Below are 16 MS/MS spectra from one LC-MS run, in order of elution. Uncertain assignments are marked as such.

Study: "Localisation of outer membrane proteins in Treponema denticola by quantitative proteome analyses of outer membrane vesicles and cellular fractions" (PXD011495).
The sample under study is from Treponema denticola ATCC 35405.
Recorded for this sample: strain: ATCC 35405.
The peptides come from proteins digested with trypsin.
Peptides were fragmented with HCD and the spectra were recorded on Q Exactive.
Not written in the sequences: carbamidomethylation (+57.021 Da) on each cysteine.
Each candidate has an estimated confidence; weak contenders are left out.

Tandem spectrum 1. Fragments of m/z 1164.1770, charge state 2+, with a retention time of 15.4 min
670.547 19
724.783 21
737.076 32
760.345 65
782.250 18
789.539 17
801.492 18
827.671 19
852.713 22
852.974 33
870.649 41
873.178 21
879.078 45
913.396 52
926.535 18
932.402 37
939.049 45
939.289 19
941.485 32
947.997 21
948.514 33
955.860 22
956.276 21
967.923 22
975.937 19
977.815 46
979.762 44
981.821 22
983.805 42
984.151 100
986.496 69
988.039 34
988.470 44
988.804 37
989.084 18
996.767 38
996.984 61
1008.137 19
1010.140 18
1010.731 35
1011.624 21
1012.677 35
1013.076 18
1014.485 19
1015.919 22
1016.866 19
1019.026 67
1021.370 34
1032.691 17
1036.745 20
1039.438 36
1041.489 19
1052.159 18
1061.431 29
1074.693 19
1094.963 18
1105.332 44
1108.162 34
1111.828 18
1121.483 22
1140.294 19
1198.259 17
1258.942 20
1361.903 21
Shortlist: no reliable match

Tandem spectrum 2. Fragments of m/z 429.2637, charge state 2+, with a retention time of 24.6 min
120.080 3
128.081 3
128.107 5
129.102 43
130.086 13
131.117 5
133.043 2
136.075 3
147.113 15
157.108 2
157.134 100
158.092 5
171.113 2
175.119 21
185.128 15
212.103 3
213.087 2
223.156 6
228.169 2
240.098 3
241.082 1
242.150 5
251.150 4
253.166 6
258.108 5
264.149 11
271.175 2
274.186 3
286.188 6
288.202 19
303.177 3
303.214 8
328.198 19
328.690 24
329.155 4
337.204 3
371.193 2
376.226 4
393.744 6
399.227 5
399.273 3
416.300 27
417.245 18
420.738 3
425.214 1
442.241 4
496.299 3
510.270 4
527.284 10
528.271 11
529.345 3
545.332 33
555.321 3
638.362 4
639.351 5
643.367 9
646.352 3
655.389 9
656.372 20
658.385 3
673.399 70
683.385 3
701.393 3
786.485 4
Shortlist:
#1 ALQELRK 98%
Precursor mass error: -0.2 ppm
Protein: Galactoside ABC transporter, permease protein, putative (TDE_2215, Q73KK3)
Protein positions: 26-32
Labelled peaks: a2 157.134; y5 673.399; y1-H2O 129.102; y4 545.332; y3 416.300; y5-NH3++ 328.690; y5-NH3 656.372; y5-H2O++ 328.198; y1 147.113; b2 185.128; y1-NH3 130.086; y5-H2O 655.389; y2 303.214; y2-NH3 286.188; y6++ 393.744; int(LQ) 242.150; int(QE) 258.108; y6 786.485; int(QE-H2O) 240.098; b5 555.321; y3-NH3 399.273; y5++ 337.204; int(LQE) 371.193

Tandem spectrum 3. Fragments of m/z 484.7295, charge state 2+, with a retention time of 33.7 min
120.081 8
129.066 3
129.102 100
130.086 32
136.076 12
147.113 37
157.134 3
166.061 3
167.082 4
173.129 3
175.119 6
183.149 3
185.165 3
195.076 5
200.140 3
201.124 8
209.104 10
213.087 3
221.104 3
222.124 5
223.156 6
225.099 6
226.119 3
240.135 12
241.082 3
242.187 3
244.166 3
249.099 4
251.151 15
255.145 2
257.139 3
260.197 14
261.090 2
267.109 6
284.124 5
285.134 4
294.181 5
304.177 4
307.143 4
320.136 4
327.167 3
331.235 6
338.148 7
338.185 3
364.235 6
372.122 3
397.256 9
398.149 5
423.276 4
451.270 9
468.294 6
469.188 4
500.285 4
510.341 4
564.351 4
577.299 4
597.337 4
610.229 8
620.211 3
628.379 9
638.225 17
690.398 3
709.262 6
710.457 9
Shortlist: none found

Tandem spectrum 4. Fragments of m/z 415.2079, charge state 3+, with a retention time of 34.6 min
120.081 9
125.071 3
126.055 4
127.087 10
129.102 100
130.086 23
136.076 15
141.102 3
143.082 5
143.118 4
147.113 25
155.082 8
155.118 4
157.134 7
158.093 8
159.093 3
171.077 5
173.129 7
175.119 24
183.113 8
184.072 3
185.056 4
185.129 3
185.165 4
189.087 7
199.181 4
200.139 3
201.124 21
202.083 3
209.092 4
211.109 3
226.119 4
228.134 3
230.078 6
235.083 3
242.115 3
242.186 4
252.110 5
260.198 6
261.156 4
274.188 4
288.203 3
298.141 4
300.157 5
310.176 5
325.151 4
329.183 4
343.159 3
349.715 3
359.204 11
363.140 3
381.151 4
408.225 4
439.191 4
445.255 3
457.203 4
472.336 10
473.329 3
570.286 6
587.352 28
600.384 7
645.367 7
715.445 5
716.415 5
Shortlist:
#1 LNDLENHFNK 60%
Labelled peaks: y1-H2O 129.102; y1 147.113; y1-NH3 130.086; F immonium 120.081; y2 261.156; b3-H2O 325.151; y3 408.225; a2 200.139; b2 228.134; b3 343.159; b2-NH3 211.109

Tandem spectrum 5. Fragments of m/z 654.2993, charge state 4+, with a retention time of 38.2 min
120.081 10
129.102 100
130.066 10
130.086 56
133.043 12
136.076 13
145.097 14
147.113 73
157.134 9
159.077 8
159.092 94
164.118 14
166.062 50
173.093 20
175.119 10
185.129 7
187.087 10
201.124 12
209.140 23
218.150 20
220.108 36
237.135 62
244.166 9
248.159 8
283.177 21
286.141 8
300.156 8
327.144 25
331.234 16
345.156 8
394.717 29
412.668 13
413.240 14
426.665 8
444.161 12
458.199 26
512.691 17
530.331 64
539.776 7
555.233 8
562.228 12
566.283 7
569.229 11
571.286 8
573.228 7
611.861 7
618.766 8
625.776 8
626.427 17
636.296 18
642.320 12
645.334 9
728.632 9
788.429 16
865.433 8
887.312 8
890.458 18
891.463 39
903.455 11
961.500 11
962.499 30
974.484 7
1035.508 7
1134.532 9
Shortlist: unidentified

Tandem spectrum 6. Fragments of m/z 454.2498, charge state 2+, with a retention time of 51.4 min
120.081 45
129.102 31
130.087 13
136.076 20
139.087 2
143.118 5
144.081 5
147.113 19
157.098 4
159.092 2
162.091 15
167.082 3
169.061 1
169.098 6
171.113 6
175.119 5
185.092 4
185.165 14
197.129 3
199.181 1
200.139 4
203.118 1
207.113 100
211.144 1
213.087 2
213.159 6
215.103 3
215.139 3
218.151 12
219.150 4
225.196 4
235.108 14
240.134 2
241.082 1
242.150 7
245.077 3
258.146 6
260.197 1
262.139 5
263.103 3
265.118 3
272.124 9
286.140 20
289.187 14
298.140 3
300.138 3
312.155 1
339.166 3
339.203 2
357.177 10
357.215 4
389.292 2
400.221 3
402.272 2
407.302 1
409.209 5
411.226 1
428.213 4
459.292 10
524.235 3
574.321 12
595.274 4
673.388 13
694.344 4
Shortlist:
#1 SFVDGLAAK 98%
Precursor mass error: +4.4 ppm
Protein: Chromosome partition protein Smc (smc, Q73ML2)
Protein positions: 236-244
Labelled peaks: a2 207.113; F immonium 120.081; y1-H2O 129.102; int(DGL) 286.140; y1 147.113; y3 289.187; b2 235.108; y1-NH3 130.087; y7 673.388; y6 574.321; y2 218.151; int(DGLA) 357.177; y5 459.292; int(VDG) 272.124; int(GLA) 242.150; int(GL) 171.113; int(GL-CO) 143.118; y2-H2O 200.139; int(VD) 215.103; y4 402.272

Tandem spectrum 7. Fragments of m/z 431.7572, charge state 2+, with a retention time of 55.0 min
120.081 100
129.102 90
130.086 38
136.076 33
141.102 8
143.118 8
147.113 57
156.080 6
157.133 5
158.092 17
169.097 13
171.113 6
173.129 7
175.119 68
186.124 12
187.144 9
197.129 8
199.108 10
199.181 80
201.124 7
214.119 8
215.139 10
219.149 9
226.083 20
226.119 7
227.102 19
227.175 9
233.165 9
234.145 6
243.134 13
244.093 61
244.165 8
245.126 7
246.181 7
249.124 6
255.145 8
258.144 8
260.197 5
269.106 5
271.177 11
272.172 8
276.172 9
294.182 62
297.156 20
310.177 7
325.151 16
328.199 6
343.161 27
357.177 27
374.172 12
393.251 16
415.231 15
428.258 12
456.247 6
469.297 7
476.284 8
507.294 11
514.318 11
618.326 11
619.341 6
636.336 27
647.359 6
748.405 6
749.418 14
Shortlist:
#1 LIENVFK 98%
Precursor mass error: +4.5 ppm
Protein: DNA-directed RNA polymerase subunit beta' (rpoC, Q73JJ8)
Protein positions: 584-590
Labelled peaks: F immonium 120.081; y1-H2O 129.102; a2 199.181; y2 294.182; y1 147.113; y1-NH3 130.086; y5 636.336; int(ENV) 343.161; int(IEN) 357.177; y3 393.251; int(ENV-H2O) 325.151; y6 749.418; y5-H2O 618.326; y4 507.294; y2-H2O 276.172; b2 227.175; int(IENV) 456.247

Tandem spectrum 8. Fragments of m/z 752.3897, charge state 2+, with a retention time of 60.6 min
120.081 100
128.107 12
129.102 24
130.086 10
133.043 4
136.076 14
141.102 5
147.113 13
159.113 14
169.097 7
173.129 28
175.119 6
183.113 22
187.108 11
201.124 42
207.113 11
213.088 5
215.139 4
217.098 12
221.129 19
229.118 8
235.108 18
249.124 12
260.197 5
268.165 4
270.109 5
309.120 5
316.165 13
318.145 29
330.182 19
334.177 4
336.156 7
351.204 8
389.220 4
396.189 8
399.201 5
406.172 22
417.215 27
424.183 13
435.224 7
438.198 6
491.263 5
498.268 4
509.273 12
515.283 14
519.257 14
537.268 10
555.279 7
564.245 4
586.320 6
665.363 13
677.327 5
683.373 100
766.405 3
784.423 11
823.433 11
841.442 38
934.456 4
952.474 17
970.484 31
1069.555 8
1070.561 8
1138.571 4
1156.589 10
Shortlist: no peptide assigned

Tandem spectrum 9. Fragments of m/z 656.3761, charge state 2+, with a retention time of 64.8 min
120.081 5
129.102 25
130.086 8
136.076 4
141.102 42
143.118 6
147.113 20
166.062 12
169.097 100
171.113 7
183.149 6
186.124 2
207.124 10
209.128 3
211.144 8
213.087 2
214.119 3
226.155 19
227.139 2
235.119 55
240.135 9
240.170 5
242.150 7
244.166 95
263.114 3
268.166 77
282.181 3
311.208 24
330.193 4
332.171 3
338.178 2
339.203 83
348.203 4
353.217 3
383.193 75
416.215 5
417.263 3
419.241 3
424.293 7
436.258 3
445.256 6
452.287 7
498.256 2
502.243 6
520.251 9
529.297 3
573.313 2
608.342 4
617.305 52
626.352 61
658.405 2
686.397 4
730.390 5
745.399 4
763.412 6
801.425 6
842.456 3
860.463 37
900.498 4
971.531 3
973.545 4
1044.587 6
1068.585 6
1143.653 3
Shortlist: none found

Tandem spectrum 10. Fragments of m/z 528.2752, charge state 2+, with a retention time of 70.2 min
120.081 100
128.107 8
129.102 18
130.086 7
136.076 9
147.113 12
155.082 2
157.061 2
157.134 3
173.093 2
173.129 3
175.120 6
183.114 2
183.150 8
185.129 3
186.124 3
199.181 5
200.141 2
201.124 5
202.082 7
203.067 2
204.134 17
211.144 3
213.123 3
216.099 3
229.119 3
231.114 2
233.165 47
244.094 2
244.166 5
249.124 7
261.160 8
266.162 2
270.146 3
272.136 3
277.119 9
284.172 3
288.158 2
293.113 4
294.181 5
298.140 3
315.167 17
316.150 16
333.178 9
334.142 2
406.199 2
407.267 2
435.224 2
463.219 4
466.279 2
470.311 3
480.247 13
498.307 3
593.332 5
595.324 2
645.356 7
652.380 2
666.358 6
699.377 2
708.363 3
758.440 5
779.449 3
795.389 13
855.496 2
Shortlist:
#1 FISDIFEGK 98%
Precursor mass error: +2.2 ppm
Protein: Hydrolase, TatD family (TDE_2029, Q73L36)
Protein positions: 24-32
Labelled peaks: F immonium 120.081; a2 233.165; y1-H2O 129.102; y3-H2O 315.167; y2 204.134; y3-NH3 316.150; y4 480.247; y7 795.389; y1 147.113; y3 333.178; int(FE) 277.119; b2 261.160; y1-NH3 130.086; int(FE-CO) 249.124; y5 593.332; int(IS) 201.124; b4 463.219; int(IS-CO) 173.129; y2-H2O 186.124; int(DI) 229.119; y6 708.363; int(SD) 203.067; int(IS-H2O) 183.114; int(FEG) 334.142; a4 435.224

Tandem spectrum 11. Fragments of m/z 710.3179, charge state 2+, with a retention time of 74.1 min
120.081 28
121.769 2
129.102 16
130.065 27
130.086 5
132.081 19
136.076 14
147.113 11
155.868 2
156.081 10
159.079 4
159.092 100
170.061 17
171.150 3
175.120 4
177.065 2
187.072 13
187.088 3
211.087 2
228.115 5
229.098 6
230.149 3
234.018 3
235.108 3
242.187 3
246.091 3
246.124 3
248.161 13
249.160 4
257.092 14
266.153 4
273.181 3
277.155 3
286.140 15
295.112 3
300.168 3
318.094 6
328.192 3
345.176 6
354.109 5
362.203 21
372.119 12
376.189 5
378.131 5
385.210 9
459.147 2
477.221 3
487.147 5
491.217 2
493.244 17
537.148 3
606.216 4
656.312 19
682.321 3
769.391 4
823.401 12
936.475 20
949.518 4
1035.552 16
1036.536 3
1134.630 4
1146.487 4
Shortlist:
#1 WSDDFLYMNTK 98%
Precursor mass error: +2.5 ppm
Protein: Lipoprotein, putative (TDE_2185, Q73KN2)
Protein positions: 176-186
Labelled peaks: W immonium 159.092; F immonium 120.081; y3 362.203; y5 656.312; y4 493.244; y1-H2O 129.102; Y immonium 136.076; y2 248.161; y1 147.113; y3-NH3 345.176; int(SDD) 318.094; y1-NH3 130.086; int(DDF) 378.131; y6-H2O++ 376.189; y6 769.391; int(LY-CO) 249.160; int(LY) 277.155; int(MN) 246.091; int(YM) 295.112; y2-H2O 230.149; a2 246.124; int(DDFL) 491.217

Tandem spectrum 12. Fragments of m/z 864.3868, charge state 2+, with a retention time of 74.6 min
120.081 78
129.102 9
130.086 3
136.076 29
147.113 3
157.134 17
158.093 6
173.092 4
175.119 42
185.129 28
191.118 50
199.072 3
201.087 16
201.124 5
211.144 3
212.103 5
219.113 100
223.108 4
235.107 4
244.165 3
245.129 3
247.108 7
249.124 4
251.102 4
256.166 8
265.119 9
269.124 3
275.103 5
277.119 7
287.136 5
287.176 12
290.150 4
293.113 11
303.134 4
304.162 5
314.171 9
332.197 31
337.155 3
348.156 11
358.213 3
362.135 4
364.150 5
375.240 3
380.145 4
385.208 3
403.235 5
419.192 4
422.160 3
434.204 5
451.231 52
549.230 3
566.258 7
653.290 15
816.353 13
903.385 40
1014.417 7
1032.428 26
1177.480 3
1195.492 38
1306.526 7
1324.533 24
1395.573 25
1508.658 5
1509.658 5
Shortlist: unknown

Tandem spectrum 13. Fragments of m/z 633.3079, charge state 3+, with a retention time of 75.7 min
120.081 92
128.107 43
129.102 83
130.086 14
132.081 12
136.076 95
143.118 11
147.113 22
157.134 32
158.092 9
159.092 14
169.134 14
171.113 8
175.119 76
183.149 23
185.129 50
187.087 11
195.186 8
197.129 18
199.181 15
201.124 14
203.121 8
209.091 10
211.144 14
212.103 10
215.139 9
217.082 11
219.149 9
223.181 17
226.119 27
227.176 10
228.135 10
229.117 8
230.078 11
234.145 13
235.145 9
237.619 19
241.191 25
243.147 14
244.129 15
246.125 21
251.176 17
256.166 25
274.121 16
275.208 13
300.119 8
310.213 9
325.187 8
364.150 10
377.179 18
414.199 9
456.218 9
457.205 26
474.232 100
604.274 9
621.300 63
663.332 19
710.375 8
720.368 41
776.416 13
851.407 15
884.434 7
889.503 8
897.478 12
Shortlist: no confident match

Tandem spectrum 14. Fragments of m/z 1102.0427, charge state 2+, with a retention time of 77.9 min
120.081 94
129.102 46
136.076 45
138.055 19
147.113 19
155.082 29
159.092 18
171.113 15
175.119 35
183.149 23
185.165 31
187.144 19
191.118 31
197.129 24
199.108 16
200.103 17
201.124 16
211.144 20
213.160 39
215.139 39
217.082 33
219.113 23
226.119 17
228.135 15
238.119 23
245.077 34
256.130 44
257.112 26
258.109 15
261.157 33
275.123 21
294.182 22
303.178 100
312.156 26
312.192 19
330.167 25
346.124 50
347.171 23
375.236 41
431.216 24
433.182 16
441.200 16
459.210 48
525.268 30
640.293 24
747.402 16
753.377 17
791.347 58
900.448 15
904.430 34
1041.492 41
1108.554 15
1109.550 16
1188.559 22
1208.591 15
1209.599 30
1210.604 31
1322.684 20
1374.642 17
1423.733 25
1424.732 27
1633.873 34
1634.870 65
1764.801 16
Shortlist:
#1 ITDEITAESTELFLDTYNK 98%
Precursor mass error: +5.8 ppm
Protein: Chromosome partition protein Smc (smc, Q73ML2)
Protein positions: 767-785
Labelled peaks: F immonium 120.081; int(TDE) 346.124; b4 459.210; y1-H2O 129.102; Y immonium 136.076; b2 215.139; y2 261.157; y4 525.268; b3-H2O 312.156; b3 330.167; b2-H2O 197.129; a4 431.216; y5 640.293; y1 147.113; a2 187.144; y6 753.377; b4-H2O 441.200; y7 900.448

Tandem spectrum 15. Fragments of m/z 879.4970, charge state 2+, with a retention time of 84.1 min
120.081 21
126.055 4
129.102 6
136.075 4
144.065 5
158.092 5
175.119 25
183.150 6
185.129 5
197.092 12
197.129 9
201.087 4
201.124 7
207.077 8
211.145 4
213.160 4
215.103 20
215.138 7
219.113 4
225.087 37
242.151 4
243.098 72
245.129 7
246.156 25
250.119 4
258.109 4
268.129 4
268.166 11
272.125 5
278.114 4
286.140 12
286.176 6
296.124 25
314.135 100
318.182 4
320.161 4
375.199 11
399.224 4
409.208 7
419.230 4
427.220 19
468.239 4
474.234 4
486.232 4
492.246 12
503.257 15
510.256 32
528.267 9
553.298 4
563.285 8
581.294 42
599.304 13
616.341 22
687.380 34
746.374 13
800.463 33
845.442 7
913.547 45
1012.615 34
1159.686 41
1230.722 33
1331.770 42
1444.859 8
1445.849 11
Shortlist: no reliable match

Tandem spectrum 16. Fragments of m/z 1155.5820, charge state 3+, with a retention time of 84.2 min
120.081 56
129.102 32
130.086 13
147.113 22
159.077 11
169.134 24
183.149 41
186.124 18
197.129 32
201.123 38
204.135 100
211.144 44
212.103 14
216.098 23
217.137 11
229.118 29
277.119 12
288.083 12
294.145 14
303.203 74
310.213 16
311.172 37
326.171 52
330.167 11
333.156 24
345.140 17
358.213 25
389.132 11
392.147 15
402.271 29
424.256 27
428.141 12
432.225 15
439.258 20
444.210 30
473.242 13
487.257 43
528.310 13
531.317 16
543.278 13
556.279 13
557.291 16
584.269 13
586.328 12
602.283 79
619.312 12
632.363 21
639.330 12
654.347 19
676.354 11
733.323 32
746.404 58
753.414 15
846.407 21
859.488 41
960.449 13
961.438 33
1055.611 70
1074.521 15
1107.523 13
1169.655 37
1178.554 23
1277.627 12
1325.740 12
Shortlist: unidentified